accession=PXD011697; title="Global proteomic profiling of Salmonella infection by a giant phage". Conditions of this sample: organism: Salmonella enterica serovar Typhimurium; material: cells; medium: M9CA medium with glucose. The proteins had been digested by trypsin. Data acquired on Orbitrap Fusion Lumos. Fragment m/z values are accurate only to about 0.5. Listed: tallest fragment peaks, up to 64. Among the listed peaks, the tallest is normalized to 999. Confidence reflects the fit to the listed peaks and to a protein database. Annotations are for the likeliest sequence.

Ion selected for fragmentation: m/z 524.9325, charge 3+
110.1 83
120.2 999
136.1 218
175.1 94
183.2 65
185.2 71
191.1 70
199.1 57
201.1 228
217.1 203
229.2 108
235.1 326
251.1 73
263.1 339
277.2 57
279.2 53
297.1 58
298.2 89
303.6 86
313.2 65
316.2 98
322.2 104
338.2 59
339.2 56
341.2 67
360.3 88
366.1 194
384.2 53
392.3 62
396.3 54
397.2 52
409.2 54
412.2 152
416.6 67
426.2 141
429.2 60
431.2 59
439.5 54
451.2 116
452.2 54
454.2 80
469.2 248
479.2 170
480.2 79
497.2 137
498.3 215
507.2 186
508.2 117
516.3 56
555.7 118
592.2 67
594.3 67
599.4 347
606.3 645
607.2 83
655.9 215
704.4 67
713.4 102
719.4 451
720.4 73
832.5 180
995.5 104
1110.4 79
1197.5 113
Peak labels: [(110.1, "immonium H"), (120.2, "immonium F"), (136.1, "immonium Y"), (175.1, "y1"), (235.1, "a2"), (263.1, "b2"), (303.6, "y4^2"), (322.2, "y2"), (360.3, "y5^2"), (416.6, "y6^2"), (451.2, "y3-H2O"), (469.2, "y3"), (498.3, "y7^2"), (555.7, "y8^2"), (599.4, "y9^2"), (606.3, "y4"), (607.2, "y4 iso1"), (655.9, "y10^2"), (704.4, "y11-H2O^2"), (713.4, "y11^2"), (719.4, "y5"), (720.4, "y5 iso1"), (832.5, "y6"), (995.5, "y7"), (1110.4, "y8"), (1197.5, "y9")]
Match: FDLSDYLIHFFR, secure
PTMs: none | Monoisotopic mass: 1571.7773 Da | Error: -1.0 ppm | Cleavages seen: 11 of 11 | Order not shown by the fragments: none